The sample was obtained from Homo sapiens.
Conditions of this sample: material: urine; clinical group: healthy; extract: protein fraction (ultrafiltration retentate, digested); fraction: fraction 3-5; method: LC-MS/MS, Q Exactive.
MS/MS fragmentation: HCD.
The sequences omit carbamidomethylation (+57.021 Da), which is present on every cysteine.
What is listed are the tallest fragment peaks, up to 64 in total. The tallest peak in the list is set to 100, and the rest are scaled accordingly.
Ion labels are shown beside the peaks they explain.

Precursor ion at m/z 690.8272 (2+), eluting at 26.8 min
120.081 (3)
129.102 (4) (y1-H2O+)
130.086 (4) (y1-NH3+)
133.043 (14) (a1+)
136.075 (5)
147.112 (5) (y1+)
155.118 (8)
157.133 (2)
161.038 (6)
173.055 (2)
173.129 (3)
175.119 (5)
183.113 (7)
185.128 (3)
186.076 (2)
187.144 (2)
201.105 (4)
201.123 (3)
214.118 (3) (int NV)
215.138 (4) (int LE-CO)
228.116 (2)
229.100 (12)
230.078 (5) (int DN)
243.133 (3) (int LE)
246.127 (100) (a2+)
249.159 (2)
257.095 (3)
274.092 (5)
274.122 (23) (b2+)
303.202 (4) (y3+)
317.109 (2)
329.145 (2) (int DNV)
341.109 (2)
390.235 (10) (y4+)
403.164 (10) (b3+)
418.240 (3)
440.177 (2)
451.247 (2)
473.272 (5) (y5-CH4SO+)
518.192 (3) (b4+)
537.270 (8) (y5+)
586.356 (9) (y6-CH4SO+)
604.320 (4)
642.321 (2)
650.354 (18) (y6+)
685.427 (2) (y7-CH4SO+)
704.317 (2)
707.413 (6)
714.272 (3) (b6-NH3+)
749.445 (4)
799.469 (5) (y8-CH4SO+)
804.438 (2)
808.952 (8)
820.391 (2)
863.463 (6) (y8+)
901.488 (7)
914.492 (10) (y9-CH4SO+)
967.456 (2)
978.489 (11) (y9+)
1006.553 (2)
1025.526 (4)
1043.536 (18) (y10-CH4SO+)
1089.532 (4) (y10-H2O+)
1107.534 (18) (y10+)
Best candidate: CLEDNVLM(+15.99)SGVK, probability 99%
Modified residues: oxidation on M8; Calculated monoisotopic mass: 1379.6425 Da; Backbone bonds with an ion: 8 of 11; Protein: Protein FAM3C (FAM3C, Q92520); Organism: Homo sapiens